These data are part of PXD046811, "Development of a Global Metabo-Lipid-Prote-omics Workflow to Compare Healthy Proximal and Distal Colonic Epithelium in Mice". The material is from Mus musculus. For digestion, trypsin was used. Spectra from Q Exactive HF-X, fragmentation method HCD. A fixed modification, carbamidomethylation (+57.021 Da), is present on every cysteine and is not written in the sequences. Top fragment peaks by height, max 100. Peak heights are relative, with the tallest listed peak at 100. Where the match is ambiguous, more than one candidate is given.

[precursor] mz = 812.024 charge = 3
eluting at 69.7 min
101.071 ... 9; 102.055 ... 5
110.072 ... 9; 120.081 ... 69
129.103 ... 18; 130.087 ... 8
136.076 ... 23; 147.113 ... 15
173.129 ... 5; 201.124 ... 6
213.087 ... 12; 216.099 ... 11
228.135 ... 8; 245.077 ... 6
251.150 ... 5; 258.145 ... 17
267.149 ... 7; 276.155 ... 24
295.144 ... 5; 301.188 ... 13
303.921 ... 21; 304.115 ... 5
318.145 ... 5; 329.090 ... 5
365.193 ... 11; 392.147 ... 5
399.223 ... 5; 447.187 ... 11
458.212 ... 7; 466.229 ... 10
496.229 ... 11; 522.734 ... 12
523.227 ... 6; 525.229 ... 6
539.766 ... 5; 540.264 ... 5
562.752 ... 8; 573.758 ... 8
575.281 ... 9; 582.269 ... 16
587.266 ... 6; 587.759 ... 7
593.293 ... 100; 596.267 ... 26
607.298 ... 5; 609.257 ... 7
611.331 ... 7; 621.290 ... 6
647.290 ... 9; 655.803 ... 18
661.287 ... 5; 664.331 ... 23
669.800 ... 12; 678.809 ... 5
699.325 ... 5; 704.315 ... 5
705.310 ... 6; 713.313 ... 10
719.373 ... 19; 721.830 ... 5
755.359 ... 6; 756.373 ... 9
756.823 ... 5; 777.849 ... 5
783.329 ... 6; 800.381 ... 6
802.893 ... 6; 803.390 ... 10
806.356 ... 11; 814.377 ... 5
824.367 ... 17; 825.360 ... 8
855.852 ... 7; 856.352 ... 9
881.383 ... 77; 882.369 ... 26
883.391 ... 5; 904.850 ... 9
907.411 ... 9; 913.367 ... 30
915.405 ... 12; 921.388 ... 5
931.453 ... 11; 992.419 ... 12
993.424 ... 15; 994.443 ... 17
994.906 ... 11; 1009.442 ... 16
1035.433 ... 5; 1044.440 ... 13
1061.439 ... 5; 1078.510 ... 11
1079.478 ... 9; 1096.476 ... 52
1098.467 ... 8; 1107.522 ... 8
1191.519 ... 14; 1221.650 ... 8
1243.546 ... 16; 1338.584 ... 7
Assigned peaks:
y1	147.113
y2	276.155
y5	593.293
y6	664.331
y7	824.367
y8	881.383
y9	1009.442
y10	1096.476
y11	1243.546
y17++	1035.433
b2	228.135
b3	365.193
b4	525.229
b6	800.381
b7	915.405
b7++	458.212
b8	1044.440
b8++	522.734
b9	1191.519
b9++	596.267
b10	1338.584
b10++	669.800
b11++	713.313
b15++	921.388
y1-H2O	129.103
y1-NH3	130.087
y2-H2O	258.145
y5-H2O	575.281
y9-NH3	992.419
y15-H2O++	882.369
b9-H2O++	587.266
b9-NH3++	587.759
b10-NH3++	661.287
b11-H2O++	704.315
precursor-NH3+++	806.356
SQ internal	216.099
DE internal	245.077
FF-CO internal	267.149
FF internal	295.144
PGY internal	318.145
FDE internal	392.147
PGYE internal	447.187
Q immonium	101.071
E immonium	102.055
H immonium	110.072
F immonium	120.081
Y immonium	136.076
y9-NH3 isotope	993.424
Leading candidate: INHCKFDEFFSQGCAPGYEK, probability 99%
Mods: only the fixed ones; Molecular formula: C108H152N28O33S2; Explained intensity: 64%; Cleavages seen: 15 of 19; Neutral mass: 2433.050 Da